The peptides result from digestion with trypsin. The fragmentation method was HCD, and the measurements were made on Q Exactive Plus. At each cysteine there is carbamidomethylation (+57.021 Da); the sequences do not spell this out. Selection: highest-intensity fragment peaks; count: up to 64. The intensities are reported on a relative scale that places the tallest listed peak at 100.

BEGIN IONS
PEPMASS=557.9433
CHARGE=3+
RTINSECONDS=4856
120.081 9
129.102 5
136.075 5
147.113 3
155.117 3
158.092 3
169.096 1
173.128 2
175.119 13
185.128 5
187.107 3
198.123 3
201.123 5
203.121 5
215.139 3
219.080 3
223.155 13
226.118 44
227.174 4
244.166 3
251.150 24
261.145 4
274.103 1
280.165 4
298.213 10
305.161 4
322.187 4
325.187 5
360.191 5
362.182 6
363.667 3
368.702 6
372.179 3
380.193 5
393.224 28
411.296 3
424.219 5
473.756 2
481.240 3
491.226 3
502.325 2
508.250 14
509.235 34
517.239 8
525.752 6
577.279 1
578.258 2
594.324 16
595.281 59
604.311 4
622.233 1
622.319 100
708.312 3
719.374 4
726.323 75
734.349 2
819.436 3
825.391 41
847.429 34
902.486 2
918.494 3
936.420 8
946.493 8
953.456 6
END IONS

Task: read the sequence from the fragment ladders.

Precursor m/z = 557.9433, charge = 3+, neutral mass = 1670.808 Da.

y ladder, read from the C-terminal end, beginning with water plus a proton (19.018):
y1 175.119: +156.101 = R
y2 322.187: +147.068 = F
y3 393.224: +71.037 = A
y4 508.250: +115.026 = D
y5 595.281: +87.031 = S
y6 726.323: +131.042 = M
y7 825.391: +99.068 = V
y8 953.456: +128.065 = Q
The last y ion falls 718.36 short of MH+, which corresponds to a stretch that the mass alone does not identify

b series, read from the N-terminus, starting from a proton (1.007):
b2 251.150: +250.143 = a gap that may be H + L/I (this step gives no order)
b3 380.193: +129.043 = E
b4 509.235: +129.042 = E
b5 622.319: +113.084 = L/I
b6 719.374: +97.055 = P
b7 847.429: +128.055 = Q
b8 946.493: +99.064 = V

Sequence with mass gaps: <gap 250.143>EELPQVMSDAFR. I and L are not distinguished.

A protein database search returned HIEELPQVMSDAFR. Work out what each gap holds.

- HI: calculated 250.143, observed 250.143
Total: 1670.809 Da calculated, 1670.808 Da from the precursor.

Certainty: 0.99
Peak annotations:
  175.119 y1
  322.187 y2
  393.224 y3
  508.250 y4
  595.281 y5
  726.323 y6
  363.667 y6^2+
  825.391 y7
  953.456 y8
  525.752 y9^2+
  251.150 b2
  380.193 b3
  509.235 b4
  622.319 b5
  719.374 b6
  360.191 b6^2+
  847.429 b7
  424.219 b7^2+
  946.493 b8
  473.756 b8^2+
  158.092 y1-NH3
  305.161 y2-NH3
  578.258 y5-NH3
  708.312 y6-H2O
  936.420 y8-NH3
  517.239 y9-NH3^2+
  362.182 b3-H2O
  491.226 b4-H2O
  604.311 b5-H2O
  223.155 a2
  481.240 a4
  594.324 a5
  819.436 a7
  198.123 int PQ-CO
  219.080 int MS
  226.118 int PQ
  274.103 int SDA
  325.187 int PQV
  372.179 int IEE
  120.081 F immonium